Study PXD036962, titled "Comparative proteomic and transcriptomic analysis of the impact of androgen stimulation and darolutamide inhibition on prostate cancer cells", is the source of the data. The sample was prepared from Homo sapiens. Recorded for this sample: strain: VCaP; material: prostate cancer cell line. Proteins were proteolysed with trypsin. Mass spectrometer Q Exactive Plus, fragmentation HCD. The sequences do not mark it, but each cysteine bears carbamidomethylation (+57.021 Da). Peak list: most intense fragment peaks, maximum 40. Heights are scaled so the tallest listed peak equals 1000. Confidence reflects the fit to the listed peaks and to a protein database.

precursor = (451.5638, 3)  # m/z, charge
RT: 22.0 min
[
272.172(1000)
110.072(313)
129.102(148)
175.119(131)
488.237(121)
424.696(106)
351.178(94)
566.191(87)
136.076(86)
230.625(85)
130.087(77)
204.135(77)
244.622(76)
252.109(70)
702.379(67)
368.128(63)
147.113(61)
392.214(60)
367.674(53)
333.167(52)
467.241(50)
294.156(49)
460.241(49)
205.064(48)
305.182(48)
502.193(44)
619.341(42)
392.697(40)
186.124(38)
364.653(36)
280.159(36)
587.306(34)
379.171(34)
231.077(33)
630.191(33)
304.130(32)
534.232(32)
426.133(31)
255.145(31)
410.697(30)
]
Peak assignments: y(1) = 147.11 | y(2) = 204.14 | y(3) = 305.18 | y(4) = 392.21 | y(6) = 619.34 | b(2) = 252.11 | b(3) = 351.18 | b(4) = 488.24 | b(4)²⁺ = 244.62 | b(5) = 587.31 | b(5)²⁺ = 294.16 | b(6)²⁺ = 367.67 | b(7)²⁺ = 424.70 | y(1)-H2O = 129.10 | y(1)-NH3 = 130.09 | y(2)-H2O = 186.12 | y(7)-CH4SO = 702.38 | b(3)-H2O = 333.17 | a(4) = 460.24 | Imm-H = 110.07
Best match: HNVHVM[Oxidation]NISTGK
Match probability: 99%
Modified residues: oxidation on M6 | Formula: C56H93N19O18S | Monoisotopic mass: 1351.6667 Da | Precursor mass error: +2.1 ppm | Share of listed intensity explained: 45% | Bond coverage: 10 of 11 | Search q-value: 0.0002 | Measured neutral mass: 1351.670 Da | Order not shown by the fragments: H1-N2